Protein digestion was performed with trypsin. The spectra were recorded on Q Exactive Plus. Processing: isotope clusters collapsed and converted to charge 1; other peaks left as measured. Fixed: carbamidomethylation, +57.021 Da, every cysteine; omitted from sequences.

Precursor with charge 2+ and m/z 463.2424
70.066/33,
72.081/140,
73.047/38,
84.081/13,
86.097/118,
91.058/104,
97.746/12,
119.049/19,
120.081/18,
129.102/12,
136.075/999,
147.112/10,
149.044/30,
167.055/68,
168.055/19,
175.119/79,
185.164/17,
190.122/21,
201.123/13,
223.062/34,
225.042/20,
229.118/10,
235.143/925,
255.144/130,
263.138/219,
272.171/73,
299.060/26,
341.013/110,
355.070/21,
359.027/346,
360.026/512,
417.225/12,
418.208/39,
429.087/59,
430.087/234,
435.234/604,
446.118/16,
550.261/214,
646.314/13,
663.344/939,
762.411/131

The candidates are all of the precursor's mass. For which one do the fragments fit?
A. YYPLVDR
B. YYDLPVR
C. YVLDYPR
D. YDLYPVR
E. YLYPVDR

Choose C, YVLDYPR.

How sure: 99%
Assigned peaks: 70.066: immonium P, 72.081: immonium V, 86.097: immonium L/I, 136.075: immonium Y, 175.119: y1, 201.123: internal LD-CO, 229.118: internal LD, 235.143: a2, 255.144: y2-NH3, 263.138: b2, 272.171: y2, 417.225: y3-H2O, 418.208: y3-NH3, 435.234: y3, 550.261: y4, 646.314: y5-NH3, 663.344: y5, 762.411: y6